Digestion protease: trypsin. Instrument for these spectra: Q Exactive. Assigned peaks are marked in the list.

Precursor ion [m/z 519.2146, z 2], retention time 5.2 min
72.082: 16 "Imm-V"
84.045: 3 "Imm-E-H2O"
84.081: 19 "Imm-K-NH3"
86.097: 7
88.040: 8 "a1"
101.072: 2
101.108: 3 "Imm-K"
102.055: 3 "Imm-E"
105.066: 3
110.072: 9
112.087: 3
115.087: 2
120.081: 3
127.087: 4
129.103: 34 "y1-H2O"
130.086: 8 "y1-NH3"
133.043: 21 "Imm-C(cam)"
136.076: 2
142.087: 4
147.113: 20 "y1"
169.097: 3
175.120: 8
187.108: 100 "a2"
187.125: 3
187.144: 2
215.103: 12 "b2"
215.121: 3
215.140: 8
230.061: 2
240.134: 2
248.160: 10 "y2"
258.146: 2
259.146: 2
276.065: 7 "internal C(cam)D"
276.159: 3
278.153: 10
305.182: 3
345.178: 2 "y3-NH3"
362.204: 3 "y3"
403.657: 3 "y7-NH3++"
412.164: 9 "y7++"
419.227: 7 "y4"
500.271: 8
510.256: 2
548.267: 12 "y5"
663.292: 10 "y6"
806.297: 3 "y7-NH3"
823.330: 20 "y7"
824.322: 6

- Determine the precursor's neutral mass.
  The calculation (m/z − 1.00728) × 2 returns 1036.415 Da.

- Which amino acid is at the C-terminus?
  Lysine [K].

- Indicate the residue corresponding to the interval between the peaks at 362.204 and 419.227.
  The two peaks differ by 57.023; this matches glycine (G), residue mass 57.021.

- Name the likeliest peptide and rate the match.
  DVC(cam)DEGNTK
Confidence: 99%

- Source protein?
  Vitamin D-binding protein (GC, Q3MHN5, Bos taurus), residues 332 to 340.

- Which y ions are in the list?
  y1, y2, y3, y4, y5, y6 and y7.